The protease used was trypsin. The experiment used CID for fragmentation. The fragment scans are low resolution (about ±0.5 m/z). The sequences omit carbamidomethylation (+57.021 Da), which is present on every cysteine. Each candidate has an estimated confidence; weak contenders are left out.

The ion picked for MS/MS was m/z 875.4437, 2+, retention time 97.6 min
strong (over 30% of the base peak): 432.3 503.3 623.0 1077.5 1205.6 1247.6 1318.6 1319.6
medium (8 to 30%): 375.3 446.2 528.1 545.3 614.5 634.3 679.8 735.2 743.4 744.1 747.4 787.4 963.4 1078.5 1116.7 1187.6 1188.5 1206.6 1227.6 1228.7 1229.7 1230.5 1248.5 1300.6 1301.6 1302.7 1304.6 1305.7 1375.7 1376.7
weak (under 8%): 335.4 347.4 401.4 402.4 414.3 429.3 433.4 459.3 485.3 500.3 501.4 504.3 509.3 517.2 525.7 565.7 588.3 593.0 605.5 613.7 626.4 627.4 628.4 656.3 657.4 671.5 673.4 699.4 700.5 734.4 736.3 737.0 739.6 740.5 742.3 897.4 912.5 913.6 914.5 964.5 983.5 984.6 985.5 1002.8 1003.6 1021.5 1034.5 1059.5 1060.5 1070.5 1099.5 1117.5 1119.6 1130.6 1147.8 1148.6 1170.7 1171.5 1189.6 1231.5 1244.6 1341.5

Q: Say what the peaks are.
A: 375.3 -> b3, 414.3 -> y4-18, 429.3 -> b4-17, 432.3 -> y4, 433.4 -> y4 13C, 446.2 -> b4, 485.3 -> y5-18, 503.3 -> y5, 504.3 -> y5 13C, 517.2 -> a5, 528.1 -> b5-17, 545.3 -> b5, 634.3 -> y6, 656.3 -> b6-17, 673.4 -> b6, 743.4 -> y14-18^2, 747.4 -> y7, 787.4 -> b7, 963.4 -> y9, 964.5 -> y9 13C, 1003.6 -> b9, 1059.5 -> y10-18, 1077.5 -> y10, 1078.5 -> y10 13C, 1099.5 -> b10-17, 1116.7 -> b10, 1117.5 -> b10 13C, 1187.6 -> y11-18, 1188.5 -> y11-17, 1189.6 -> y11-17 13C, 1205.6 -> y11, 1206.6 -> y11 13C, 1229.7 -> b11-18, 1230.5 -> b11-17, 1231.5 -> b11-17 13C, 1247.6 -> b11, 1248.5 -> b11 13C, 1300.6 -> b12-18, 1301.6 -> b12-17, 1302.7 -> b12-17 13C, 1304.6 -> y12, 1305.7 -> y12 13C, 1318.6 -> b12, 1319.6 -> b12 13C, 1375.7 -> y13, 1376.7 -> y13 13C

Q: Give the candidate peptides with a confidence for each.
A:
1. VFQAVQNTDLMAPSTK	secure, 99%

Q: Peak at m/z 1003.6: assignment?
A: m/z 1003.6 is b9: the first 9 residues (VFQAVQNTD), charge 1+.